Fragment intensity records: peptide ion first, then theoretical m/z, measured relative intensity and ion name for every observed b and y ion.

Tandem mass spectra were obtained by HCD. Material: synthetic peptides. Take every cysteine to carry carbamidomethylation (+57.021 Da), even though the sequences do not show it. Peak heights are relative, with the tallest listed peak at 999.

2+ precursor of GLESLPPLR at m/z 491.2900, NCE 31
171.113, 210 <b2>
175.119, 80 <y1>
241.658, 90 <y4^2>
288.203, 10 <y2>
300.155, 50 <b3>
385.256, 60 <y3>
387.187, 50 <b4>
482.309, 999 <y4>
500.271, 20 <b5>
595.393, 90 <y5>
682.425, 280 <y6>
811.467, 170 <y7>

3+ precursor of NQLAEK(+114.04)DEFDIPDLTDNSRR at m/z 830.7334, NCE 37
175.119, 320 <y1>
243.109, 999 <b2>
266.651, 130 <y4^2>
324.165, 20 <y5^2>
331.220, 10 <y2>
356.193, 330 <b3>
374.688, 30 <y6^2>
418.252, 30 <y3>
427.230, 50 <b4>
431.230, 440 <y7^2>
488.744, 50 <y8^2>
532.295, 320 <y4>
537.270, 549 <y9^2>
593.812, 789 <y10^2>
647.322, 40 <y5>
651.326, 100 <y11^2>
724.860, 160 <y12^2>
748.370, 50 <y6>
789.381, 360 <y13^2>
846.895, 300 <y14^2>
861.454, 210 <y7>
967.964, 140 <y15^2>
976.481, 40 <y8>
1032.485, 120 <y16^2>
1068.004, 270 <y17^2>
1073.533, 170 <y9>
1124.546, 180 <y18^2>
1186.617, 130 <y10>
1301.644, 20 <y11>

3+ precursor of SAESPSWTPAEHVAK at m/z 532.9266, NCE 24
147.113, 20 <y1>
159.076, 579 <b2>
218.150, 40 <y2>
288.119, 180 <b3>
317.218, 20 <y3>
375.151, 120 <b4>
376.208, 440 <y7^2>
426.732, 140 <y8^2>
454.277, 30 <y4>
519.772, 40 <y9^2>
559.236, 60 <b6>
563.288, 50 <y10^2>
583.320, 30 <y5>
611.814, 999 <y11^2>
654.357, 50 <y6>
655.330, 619 <y12^2>
719.852, 519 <y13^2>
745.315, 80 <b7>
751.410, 839 <y7>
755.370, 60 <y14^2>
846.363, 30 <b8>
852.457, 180 <y8>
1038.537, 50 <y9>
1125.569, 30 <y10>
1222.621, 10 <y11>

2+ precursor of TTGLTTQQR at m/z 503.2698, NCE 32
203.103, 200 <b2>
260.124, 90 <b3>
303.178, 60 <y2>
317.169, 20 <y5^2>
373.208, 30 <b4>
431.236, 80 <y3>
532.284, 270 <y4>
633.331, 719 <y5>
746.416, 150 <y6>
803.437, 999 <y7>
904.485, 60 <y8>